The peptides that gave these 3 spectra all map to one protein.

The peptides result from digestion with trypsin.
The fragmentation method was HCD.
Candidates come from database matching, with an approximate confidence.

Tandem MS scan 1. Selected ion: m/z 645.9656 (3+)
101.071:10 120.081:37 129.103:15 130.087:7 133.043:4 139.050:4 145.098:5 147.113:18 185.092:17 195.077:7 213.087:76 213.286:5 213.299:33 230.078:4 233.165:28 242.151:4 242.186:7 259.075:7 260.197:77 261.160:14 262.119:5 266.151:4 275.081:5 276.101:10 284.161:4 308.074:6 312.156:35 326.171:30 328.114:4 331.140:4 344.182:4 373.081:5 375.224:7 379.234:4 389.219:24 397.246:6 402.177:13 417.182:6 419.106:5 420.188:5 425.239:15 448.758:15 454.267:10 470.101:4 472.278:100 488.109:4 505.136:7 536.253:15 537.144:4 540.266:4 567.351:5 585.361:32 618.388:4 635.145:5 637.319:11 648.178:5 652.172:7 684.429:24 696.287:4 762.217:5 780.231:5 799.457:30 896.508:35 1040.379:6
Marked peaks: 147.113 is y1+ +K; 260.197 is y2+ +L; 375.224 is y3+ +D; 472.278 is y4+ +P; 585.361 is y5+ +L; 684.429 is y6+ +V; 799.457 is y7+ +D; 896.508 is y8+ +P; 448.758 is y8++; 261.160 is b2+ +FL; 389.219 is b3+ +Q; 536.253 is b4+ +M(ox); 696.287 is b5+ +C(cam); 1040.379 is b8+ +NDD; 129.103 is y1-H2O+; 130.087 is y1-NH3+; 242.186 is y2-H2O+; 454.267 is y4-H2O+; 567.351 is y5-H2O+; 233.165 is a2+; 185.092 is internal DP-CO; 213.087 is internal DP; 230.078 is internal ND; 242.151 is internal LQ; 275.081 is internal C(cam)N; 276.101 is internal QM(ox); 308.074 is internal M(ox)C(cam); 312.156 is internal PDV; 326.171 is internal LPD; 328.114 is internal DDP; 425.239 is internal PDVL; 505.136 is internal C(cam)NDD; 537.144 is internal M(ox)C(cam)ND; 637.319 is internal PDVLPD; 101.071 is imm(Q); 120.081 is imm(F); 133.043 is imm(C(cam))
Peptide call: FLQM(ox)C(cam)NDDPDVLPDLK (high)

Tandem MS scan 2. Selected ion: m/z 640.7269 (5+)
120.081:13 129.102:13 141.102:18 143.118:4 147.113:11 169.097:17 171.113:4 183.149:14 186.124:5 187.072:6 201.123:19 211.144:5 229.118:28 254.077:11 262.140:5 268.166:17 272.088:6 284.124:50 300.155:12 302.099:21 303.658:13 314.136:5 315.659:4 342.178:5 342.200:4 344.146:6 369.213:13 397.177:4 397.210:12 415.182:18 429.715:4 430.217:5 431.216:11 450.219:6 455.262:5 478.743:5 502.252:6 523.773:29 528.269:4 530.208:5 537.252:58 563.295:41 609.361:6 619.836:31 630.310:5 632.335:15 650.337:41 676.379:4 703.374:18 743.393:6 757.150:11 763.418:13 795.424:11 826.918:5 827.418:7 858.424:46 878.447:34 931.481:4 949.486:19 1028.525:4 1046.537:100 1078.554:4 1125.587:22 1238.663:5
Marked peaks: 147.113 is y1+ +K; 262.140 is y2+ +D; 450.219 is y4+ +ST; 537.252 is y5+ +S; 650.337 is y6+ +I; 763.418 is y7+ +I; 878.447 is y8+ +D; 949.486 is y9+ +A; 1046.537 is y10+ +P; 523.773 is y10++; 431.216 is b4+; 502.252 is b5+ +A; 630.310 is b6+ +Q; 315.659 is b6++; 743.393 is b7+ +L; 858.424 is b8+ +D; 429.715 is b8++; 1125.587 is b11+ +PLG; 563.295 is b11++; 1238.663 is b12+ +I; 619.836 is b12++; 676.379 is b13++ +L; 826.918 is b16++ +DAD; 129.102 is y1-H2O+; 931.481 is y9-H2O+; 1028.525 is y10-H2O+; 314.136 is b3-H2O+; 141.102 is internal PA-CO; 143.118 is internal VA-CO; 169.097 is internal PA; 171.113 is internal VA; 183.149 is internal PL-CO; 187.072 is internal DA; 201.123 is internal IS; 211.144 is internal PL; 229.118 is internal LD; 268.166 is internal PLG; 284.124 is internal PAD; 300.155 is internal LDA; 302.099 is internal DAD; 342.200 is internal ILD; 344.146 is internal DLD; 397.210 is internal PADI; 415.182 is internal LDAD; 609.361 is internal PLGILD; 827.418 is b16++ M+1
Peptide call: GHHVAQLDPLGILDADLDSSVPADIISSTDK (high)

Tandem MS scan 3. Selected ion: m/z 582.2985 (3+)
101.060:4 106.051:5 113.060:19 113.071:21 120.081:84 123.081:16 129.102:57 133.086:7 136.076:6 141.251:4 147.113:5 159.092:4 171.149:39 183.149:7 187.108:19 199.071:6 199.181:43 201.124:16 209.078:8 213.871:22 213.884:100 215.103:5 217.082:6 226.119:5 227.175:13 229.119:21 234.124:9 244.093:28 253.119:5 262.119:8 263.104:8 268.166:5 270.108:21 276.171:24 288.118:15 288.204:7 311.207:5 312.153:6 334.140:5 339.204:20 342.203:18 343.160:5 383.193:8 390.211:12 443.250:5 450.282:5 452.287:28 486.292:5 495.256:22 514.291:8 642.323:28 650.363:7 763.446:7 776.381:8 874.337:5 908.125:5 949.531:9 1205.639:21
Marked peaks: 106.051 is y1+ +S; 253.119 is y2+ +F; 495.256 is y4+ +KN; 642.323 is y5+ +F; 227.175 is b2+ +LL; 342.203 is b3+ +D; 443.250 is b4+ +T; 514.291 is b5+ +A; 776.381 is b7+ +FD; 199.181 is a2+; 486.292 is a5+; 270.108 is internal DTA-H2O; 288.118 is internal DTA; 334.140 is internal AFD; 390.211 is internal FKN; 120.081 is imm(F)
Peptide call: LLDTAFDLDVFKNFS (high)

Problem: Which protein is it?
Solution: 2-oxoglutarate dehydrogenase complex component E1 (OGDH, Q02218, Homo sapiens).

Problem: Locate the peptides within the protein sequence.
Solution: GHHVAQLDPLGILDADLDSSVPADIISSTDK (141-171), FLQMCNDDPDVLPDLK (798-813), LLDTAFDLDVFKNFS (1009-1023).

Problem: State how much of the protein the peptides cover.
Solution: Residue count: 62 covered of 1023 total (6%).